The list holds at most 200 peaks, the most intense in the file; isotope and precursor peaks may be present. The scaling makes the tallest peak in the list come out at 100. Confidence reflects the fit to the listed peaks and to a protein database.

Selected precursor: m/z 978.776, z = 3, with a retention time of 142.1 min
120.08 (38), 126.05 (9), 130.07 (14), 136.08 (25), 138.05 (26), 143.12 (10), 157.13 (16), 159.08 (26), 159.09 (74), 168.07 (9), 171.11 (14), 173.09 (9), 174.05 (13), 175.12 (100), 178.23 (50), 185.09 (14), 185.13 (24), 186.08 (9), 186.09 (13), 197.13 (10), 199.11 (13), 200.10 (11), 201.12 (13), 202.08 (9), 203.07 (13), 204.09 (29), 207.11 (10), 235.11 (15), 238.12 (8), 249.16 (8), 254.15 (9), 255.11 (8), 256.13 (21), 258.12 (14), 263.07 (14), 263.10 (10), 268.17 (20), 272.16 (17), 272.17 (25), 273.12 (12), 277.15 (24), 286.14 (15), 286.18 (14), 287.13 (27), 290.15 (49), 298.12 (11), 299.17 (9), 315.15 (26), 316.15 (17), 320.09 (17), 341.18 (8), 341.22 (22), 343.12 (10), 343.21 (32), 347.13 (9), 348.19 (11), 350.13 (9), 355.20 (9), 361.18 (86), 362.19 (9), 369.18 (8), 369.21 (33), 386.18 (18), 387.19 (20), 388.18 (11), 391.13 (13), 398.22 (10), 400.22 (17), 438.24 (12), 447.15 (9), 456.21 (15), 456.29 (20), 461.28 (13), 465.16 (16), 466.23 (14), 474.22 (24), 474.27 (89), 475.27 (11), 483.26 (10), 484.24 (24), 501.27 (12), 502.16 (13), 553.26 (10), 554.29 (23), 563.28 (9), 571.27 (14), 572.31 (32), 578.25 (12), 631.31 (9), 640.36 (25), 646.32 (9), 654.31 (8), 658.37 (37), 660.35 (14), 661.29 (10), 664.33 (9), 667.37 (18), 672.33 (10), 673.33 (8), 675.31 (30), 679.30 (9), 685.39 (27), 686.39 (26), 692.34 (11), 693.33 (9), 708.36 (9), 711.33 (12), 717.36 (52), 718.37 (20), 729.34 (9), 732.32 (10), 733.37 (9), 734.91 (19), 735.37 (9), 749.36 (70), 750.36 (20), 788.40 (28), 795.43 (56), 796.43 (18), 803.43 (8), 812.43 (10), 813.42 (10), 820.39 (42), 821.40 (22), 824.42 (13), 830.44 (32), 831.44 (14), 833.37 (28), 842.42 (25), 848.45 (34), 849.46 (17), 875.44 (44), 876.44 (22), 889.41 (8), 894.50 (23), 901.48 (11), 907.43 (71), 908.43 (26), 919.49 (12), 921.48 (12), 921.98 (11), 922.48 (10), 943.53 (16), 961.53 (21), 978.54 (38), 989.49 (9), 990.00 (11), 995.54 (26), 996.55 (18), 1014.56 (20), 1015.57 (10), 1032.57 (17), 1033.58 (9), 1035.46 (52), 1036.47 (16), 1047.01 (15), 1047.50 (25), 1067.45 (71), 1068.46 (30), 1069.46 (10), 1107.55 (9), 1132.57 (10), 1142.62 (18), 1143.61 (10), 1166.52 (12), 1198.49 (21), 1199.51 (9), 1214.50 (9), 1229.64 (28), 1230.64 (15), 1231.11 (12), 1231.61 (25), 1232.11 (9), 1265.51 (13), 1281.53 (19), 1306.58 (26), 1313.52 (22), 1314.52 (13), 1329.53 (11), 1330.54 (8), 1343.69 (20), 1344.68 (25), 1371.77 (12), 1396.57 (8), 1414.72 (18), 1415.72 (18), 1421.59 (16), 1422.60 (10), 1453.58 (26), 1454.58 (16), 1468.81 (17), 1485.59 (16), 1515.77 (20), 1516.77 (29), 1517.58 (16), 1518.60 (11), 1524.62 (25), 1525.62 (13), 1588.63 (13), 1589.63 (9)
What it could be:
#1 LATTGQLYLAWQAGM[Oxidation]DMC[Carbamidomethyl]SAGW[Dioxidation]LADR 70%
#2 LATTGQLYLAWQAGM[Oxidation]DM[Dioxidation]C[Carbamidomethyl]SAGWLADR 5%
#3 something unlisted 25%
Localization is not certain.
Measured neutral mass: 2933.306 Da
Ions assigned, taking the likeliest candidate: 175.12 [y1]; 290.15 [y2]; 361.18 [y3]; 474.27 [y4]; 692.34 [y5]; 749.36 [y6]; 820.39 [y7]; 907.43 [y8]; 1067.45 [y9]; 1198.49 [y10]; 1313.52 [y11]; 1517.58 [y13]; 1588.63 [y14]; 185.13 [b2]; 286.18 [b3]; 572.31 [b6]; 685.39 [b7]; 848.45 [b8]; 961.53 [b9]; 1032.57 [b10]; 273.12 [y2-NH3]; 675.31 [y5-NH3]; 889.41 [y8-H2O]; 1396.57 [y12-CH4SO]; 1453.58 [y13-CH4SO]; 1524.62 [y14-CH4SO]; 268.17 [b3-H2O]; 369.21 [b4-H2O]; 554.29 [b6-H2O]; 667.37 [b7-H2O]; 830.44 [b8-H2O]; 943.53 [b9-H2O]; 1014.56 [b10-H2O]; 157.13 [a2]; 159.08 [TG internal]; 173.09 [AT internal]; 186.09 [GQ internal]; 200.10 [QA internal]; 249.16 [LY-CO internal]; 258.12 [AW internal]; 263.07 [M[Oxidation]D internal]; 277.15 [LY internal]; 287.13 [TGQ internal]; 299.17 [GQL internal]; 315.15 [WQ internal]; 320.09 [GM[Oxidation]D internal]; 347.13 [AGW[Dioxidation] internal]; 348.19 [YLA internal]; 386.18 [AWQ internal]; 388.18 [TTGQ internal]; 391.13 [AGM[Oxidation]D internal]; 400.22 [TGQL internal]; 461.28 [LYLA internal]; 136.08 [immonium Y]; 159.09 [immonium W]; 362.19 [y3 isotope]; 475.27 [y4 isotope]; 750.36 [y6 isotope]; 831.44 [b8-H2O isotope]; 849.46 [b8 isotope]; 908.43 [y8 isotope]; 1015.57 [b10-H2O isotope]; 1033.58 [b10 isotope]; 1068.46 [y9 isotope]; 1069.46 [y9 2nd isotope]; 1314.52 [y11 isotope]; 1454.58 [y13-CH4SO isotope]; 1518.60 [y13 isotope]; 1525.62 [y14-CH4SO isotope]; 1589.63 [y14 isotope]

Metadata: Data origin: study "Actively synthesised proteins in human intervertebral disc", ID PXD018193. The sample derives from Homo sapiens. Experimental condition: material: annulus fibrosus; treatment: ex vivo explant culture with heavy arginine and lysine in hypoxia (1% oxygen); time: 7 days; medium: arginine- and lysine-free alpha-MEM with 10% dialysed FBS, Arg6 and Lys4. Digestion enzyme: trypsin. Instrument and fragmentation method: Orbitrap Fusion Lumos, HCD.